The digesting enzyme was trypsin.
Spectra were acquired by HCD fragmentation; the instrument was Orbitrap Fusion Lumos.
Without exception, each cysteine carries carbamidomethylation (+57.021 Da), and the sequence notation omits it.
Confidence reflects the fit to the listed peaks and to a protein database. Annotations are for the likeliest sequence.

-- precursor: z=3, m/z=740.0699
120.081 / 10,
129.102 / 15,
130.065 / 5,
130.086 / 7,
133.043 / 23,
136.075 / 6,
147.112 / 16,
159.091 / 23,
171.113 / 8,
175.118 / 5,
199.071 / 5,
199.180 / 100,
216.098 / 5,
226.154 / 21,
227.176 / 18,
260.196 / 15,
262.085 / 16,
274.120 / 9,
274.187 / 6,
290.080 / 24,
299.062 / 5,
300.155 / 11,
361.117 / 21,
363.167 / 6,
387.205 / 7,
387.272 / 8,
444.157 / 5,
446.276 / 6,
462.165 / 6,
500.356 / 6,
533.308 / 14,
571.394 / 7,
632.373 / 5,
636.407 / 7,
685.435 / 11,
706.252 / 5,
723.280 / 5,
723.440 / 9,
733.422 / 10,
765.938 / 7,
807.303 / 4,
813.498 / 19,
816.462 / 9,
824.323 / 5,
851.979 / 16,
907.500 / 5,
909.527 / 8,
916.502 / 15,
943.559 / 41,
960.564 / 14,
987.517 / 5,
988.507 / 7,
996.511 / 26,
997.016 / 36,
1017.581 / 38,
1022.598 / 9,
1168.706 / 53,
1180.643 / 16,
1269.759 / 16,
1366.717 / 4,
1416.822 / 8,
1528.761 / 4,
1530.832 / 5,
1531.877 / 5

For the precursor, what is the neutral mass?
2217.188 Da, where the mass equals 3 times (m/z − 1.00728).

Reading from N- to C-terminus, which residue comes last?
Lysine, i.e. K.

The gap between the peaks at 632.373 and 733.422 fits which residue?
Difference 101.049, in line with threonine (T) (residue mass 101.048).

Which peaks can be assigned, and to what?
- 147.112: y1
- 260.196: y2
- 446.276: y3
- 533.308: y4
- 632.373: y5
- 733.422: y6
- 943.559: y8
- 1168.706: y10
- 1269.759: y11
- 1416.822: y12
- 765.938: y13++
- 816.462: y14++
- 851.979: y15++
- 916.502: y16++
- 996.511: y17++
- 227.176: b2
- 387.205: b3
- 129.102: y1-H2O
- 130.086: y1-NH3
- 907.500: y16-H2O++
- 987.517: y17-H2O++
- 199.180: a2
- 216.098: TN internal
- 226.154: PK internal
- 262.085: CE-CO internal
- 274.120: IC internal
- 290.080: CE internal
- 361.117: CEA internal
- 363.167: TNF internal
- 462.165: CEAT internal
- 636.407: PKPITV internal
- 120.081: Imm-F
- 133.043: Imm-C(cam)
- 159.091: Imm-W
- 997.016: y17++ isotope

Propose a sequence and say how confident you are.
LICEATNFTPKPITVSWLK (prob. 99%)

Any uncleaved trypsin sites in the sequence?
None.

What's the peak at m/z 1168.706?
At m/z 1168.706 the ion is y10, which denotes the last 10 residues (PKPITVSWLK), charge 1+.

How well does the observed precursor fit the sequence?
m/z (calc) = 740.0695; error = +0.5 ppm.

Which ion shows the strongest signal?
m/z 199.180 = a2; the first 2 residues (LI), charge 1+, minus CO.